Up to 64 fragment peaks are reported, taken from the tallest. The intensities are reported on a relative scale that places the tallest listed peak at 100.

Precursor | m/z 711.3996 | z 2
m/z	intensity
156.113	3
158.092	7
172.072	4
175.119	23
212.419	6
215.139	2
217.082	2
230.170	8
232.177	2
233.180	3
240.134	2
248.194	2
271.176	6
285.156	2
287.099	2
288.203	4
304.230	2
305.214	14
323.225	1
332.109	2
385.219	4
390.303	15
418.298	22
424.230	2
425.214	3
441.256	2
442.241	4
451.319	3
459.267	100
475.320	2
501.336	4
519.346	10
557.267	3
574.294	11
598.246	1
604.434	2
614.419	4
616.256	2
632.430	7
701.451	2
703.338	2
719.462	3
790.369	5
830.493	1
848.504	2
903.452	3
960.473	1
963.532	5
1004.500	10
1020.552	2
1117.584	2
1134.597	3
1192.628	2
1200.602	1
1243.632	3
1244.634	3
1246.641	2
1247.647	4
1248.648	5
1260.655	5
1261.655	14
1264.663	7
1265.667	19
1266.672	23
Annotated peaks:
158.092 → y1-NH3+
172.072 → int GN
175.119 → y1+
215.139 → int TI
217.082 → int SE
271.176 → y2-NH3+
285.156 → int GNL
287.099 → int DGN
288.203 → y2+
305.214 → whole tag
332.109 → int SED
385.219 → y3-NH3+
390.303 → a1+
418.298 → b1+
441.256 → y4-H2O+
442.241 → y4-NH3+
459.267 → y4+
501.336 → b2-H2O+
519.346 → b2+
557.267 → y5-NH3+
574.294 → y5+
604.434 → a3+
614.419 → b3-H2O+
632.430 → b3+
701.451 → b4-H2O+
703.338 → y6+
719.462 → b4+
790.369 → y7+
830.493 → b5-H2O+
848.504 → b5+
903.452 → y8+
963.532 → b6+
1004.500 → y9+
1020.552 → b7+
1134.597 → b8+
Ranked matches:
#1 (tmtpro)-ITISEDGNLR (99%)
Elemental formula: C54[13C]7H105N15[15N]2O21; Calculated mass: 1420.7846 Da; Precursor mass error: -0.0 ppm; Bonds covered: 9 of 9; Measured neutral mass: 1420.785 Da

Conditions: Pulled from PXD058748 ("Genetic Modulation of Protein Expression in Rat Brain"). The biological source of the sample is Rattus norvegicus. Sample conditions: material: whole brain. Proteins were cut into peptides with trypsin. The fragmentation method was HCD, and the measurements were made on Orbitrap Fusion.